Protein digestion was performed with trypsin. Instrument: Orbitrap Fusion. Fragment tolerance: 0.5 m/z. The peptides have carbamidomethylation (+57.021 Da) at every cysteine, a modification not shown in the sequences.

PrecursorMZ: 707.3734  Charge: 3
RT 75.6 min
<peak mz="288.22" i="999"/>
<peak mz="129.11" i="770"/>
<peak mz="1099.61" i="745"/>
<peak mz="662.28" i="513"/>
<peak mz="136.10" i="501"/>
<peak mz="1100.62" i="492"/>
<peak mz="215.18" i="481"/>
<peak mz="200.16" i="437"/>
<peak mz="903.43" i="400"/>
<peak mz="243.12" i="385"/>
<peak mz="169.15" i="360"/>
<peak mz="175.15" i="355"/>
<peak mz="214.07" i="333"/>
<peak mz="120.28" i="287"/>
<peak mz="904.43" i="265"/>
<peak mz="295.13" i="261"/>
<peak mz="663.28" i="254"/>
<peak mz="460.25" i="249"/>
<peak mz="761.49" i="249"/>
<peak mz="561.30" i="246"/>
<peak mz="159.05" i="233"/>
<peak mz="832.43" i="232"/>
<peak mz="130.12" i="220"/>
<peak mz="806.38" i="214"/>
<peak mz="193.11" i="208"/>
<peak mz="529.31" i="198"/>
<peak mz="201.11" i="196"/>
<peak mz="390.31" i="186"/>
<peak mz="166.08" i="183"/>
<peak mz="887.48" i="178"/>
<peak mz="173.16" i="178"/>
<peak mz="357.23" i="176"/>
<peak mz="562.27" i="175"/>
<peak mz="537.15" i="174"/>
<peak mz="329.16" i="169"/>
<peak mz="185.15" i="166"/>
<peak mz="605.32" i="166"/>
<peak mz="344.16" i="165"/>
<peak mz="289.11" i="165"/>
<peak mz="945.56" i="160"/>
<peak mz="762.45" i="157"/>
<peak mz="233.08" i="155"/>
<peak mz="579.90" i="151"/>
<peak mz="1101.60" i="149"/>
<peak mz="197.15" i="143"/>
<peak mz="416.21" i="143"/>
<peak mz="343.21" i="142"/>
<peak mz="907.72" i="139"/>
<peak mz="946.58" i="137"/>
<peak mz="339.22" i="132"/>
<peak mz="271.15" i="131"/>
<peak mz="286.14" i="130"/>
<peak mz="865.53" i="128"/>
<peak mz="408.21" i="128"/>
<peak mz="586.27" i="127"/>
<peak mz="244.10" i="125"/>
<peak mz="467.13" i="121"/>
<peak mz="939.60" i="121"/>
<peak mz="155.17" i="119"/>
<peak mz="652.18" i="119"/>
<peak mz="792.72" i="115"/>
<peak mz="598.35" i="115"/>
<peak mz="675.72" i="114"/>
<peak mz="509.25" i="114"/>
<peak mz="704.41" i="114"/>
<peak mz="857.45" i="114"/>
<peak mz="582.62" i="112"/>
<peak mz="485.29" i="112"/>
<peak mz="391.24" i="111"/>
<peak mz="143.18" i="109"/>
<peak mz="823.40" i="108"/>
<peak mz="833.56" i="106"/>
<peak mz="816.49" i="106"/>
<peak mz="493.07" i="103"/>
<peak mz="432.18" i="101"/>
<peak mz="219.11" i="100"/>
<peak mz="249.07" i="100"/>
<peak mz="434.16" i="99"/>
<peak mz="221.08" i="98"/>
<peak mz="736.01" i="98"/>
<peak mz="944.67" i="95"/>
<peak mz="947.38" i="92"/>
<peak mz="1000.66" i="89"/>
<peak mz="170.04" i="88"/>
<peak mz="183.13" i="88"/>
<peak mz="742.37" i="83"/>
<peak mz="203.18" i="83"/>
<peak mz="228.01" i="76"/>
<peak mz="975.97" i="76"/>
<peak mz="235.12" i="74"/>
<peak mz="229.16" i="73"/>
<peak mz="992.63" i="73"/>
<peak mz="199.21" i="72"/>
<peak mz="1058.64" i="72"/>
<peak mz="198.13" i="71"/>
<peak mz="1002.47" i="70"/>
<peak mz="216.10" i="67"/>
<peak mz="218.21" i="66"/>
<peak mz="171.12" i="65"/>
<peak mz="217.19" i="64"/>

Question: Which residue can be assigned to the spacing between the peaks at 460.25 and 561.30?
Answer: Here the gap is 101.05, a match for threonine (T) with its residue mass of 101.05.

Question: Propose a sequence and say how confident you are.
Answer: LEFM(ox)LGDAKPVAAVTTGDLR
Conf.: 0.99

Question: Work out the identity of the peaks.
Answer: 175.15 -> y(1), 288.22 -> y(2), 460.25 -> y(4), 561.30 -> y(5), 662.28 -> y(6), 761.49 -> y(7), 832.43 -> y(8), 903.43 -> y(9), 1002.47 -> y(10), 1099.61 -> y(11), 736.01 -> y(15)++, 792.72 -> y(16)++, 939.60 -> y(18)++, 243.12 -> b(2), 537.15 -> b(4), 271.15 -> y(2)-NH3, 215.18 -> a(2), 509.25 -> a(4), 663.28 -> y(6) M+1, 762.45 -> y(7) M+1, 833.56 -> y(8) M+1, 904.43 -> y(9) M+1, 1100.62 -> y(11) M+1

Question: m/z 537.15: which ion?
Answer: The ion b(4) gives the peak at m/z 537.15; it corresponds to the first 4 residues (LEFM), charge 1+.

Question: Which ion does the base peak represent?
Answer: m/z 288.22 is due to y(2), that is, the last 2 residues (LR), charge 1+.